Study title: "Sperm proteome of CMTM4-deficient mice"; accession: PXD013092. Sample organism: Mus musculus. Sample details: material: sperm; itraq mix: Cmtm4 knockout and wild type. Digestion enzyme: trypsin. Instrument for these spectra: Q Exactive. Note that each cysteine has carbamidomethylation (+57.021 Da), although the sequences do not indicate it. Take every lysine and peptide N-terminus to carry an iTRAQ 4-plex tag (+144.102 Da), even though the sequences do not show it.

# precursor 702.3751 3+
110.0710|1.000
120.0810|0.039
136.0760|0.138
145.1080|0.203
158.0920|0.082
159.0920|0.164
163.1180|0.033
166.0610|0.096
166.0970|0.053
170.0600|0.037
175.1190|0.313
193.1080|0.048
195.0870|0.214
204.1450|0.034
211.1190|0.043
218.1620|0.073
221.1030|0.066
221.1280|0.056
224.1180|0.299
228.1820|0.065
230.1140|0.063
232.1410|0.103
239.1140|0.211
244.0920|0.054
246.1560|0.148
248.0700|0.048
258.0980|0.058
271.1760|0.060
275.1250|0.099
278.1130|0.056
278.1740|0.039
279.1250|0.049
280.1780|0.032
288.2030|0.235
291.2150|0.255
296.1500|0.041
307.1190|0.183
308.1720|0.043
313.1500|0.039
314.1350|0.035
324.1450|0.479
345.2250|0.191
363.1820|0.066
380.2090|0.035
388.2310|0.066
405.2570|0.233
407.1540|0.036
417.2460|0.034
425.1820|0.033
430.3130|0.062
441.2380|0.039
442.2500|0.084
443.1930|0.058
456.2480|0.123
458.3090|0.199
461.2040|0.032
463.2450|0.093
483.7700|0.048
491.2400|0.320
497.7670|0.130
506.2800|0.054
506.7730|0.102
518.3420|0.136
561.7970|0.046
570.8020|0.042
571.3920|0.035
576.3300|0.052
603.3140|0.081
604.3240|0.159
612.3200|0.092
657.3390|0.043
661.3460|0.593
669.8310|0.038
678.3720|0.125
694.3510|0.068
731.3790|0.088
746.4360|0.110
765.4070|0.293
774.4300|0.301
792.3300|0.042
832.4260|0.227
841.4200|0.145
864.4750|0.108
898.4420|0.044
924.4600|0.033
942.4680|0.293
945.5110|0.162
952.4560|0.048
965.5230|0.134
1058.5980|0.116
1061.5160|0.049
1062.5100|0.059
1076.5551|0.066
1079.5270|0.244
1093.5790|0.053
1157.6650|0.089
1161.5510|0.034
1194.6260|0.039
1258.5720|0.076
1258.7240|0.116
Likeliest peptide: SMQLGLHTQTVSCLNK
ID confidence: secure
Other contenders: -
Mods: only the fixed ones
Formula: C83[13C]6H153N25[15N]2O27S2
Theoretical neutral mass: 2104.1013 Da
Precursor error: +1.0 ppm
Explained intensity: 43%
Backbone bonds with an ion: 15 of 15
Protein: Actin-like protein 7A (Actl7a, Q9QY84)
Observed mass: 2104.103 Da
Matched peaks:
110.0710 imm. H
145.1080 cleaved tag
204.1450 a1
232.1410 b1
291.2150 y1
308.1720 GLH internal
363.1820 b2
388.2310 y2-NH3
405.2570 y2
456.2480 b7^2
463.2450 a3
491.2400 b3
497.7670 b8-H2O^2
506.7730 b8^2
518.3420 y3
561.7970 b9-H2O^2
570.8020 b9^2
576.3300 a4
604.3240 b4
612.3200 b10-H2O^2
657.3390 y10-H2O^2
661.3460 b5
678.3720 y4
746.4360 a6
765.4070 y5
774.4300 b6
864.4750 y6
965.5230 y7
1076.5551 y8-NH3
1093.5790 y8
1194.6260 y9